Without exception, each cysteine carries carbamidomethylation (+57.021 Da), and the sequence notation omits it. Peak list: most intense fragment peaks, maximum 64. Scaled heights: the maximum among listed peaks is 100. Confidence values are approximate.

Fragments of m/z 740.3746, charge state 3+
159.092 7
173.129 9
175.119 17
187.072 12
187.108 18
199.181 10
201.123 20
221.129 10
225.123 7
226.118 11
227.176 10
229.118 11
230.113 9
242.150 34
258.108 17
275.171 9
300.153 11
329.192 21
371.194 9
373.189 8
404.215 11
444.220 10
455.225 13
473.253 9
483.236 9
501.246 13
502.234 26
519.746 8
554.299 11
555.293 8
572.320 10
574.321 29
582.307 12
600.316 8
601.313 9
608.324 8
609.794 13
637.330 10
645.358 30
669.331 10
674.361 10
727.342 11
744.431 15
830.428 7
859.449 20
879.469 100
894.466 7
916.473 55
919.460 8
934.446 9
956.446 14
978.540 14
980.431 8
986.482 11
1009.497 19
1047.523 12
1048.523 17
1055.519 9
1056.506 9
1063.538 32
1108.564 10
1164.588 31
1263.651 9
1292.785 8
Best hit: no peptide assigned

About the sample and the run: Digest: trypsin. MS instrument: Q Exactive | fragmentation: HCD.